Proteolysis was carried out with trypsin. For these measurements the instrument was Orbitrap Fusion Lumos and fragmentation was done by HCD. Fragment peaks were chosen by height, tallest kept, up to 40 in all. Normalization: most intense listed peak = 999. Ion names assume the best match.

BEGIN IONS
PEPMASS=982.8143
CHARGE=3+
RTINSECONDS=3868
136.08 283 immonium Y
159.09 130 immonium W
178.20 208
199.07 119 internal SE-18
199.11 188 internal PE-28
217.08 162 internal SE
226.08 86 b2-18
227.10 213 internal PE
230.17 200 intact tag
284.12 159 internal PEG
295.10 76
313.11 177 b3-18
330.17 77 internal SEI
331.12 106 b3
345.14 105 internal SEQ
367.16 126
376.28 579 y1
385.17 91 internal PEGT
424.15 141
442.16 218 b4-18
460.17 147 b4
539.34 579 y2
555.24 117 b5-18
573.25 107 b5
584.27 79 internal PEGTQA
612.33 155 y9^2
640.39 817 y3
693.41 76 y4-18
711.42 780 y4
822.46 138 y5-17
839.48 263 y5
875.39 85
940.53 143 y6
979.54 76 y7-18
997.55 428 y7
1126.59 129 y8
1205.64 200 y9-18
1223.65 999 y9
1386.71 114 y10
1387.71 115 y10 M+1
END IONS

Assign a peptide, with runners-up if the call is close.
ENSEILSGSWSEQLYPEGTQATYK[TMT6plex]
Assignment confidence: 99%

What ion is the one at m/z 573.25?
At m/z 573.25: b5, corresponding to the first 5 residues (ENSEI), charge 1+.

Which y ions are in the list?
y1, y2, y3, y4, y5, y6, y7, y8, y9 and y10.

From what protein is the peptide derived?
Complement factor H (Cfh, P06909), residues 28 to 51.

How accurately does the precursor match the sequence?
Calculation gives m/z 982.8117, hence an error of +2.6 ppm.